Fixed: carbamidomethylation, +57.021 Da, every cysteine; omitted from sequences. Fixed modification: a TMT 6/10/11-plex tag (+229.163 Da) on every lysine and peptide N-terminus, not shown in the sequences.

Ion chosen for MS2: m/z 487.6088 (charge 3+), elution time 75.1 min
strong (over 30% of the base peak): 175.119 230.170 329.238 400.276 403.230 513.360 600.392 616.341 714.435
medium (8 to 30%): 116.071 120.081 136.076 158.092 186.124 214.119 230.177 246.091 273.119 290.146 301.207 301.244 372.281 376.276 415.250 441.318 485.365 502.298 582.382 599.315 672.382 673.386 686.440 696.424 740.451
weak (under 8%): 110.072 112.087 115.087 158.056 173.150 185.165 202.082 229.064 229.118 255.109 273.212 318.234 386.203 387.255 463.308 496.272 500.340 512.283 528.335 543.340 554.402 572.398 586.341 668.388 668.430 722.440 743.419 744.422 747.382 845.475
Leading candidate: VALSNMNVIDR (near certain)
Formula: C59[13C]4H110N17[15N]O19S; Calculated monoisotopic mass: 1459.8020 Da; Mass error: +1.8 ppm; Intensity explained: 75%; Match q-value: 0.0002; Stretches of unproven order: none
Annotated peaks:
175.12 y1
290.15 y2
403.23 y3
502.30 y4
616.34 y5
747.38 y6
329.24 b1
400.28 b2
513.36 b3
600.39 b4
714.44 b5
845.48 b6
158.09 y1-NH3
273.12 y2-NH3
386.20 y3-NH3
599.32 y5-NH3
582.38 b4-H2O
696.42 b5-H2O
301.24 a1
372.28 a2
485.37 a3
572.40 a4
686.44 a5
186.12 internal NV-CO
202.08 internal SN
214.12 internal NV
229.12 internal ID
246.09 internal NM
112.09 imm R-NH3
230.17 cleaved tag

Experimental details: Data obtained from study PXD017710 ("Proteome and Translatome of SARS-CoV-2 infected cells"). The sample analysed here came from Homo sapiens. Experimental condition: run type: fraction series; material: cells; fraction: 5. Protein digestion was performed with trypsin. Instrument: Q Exactive HF (fragmentation by HCD).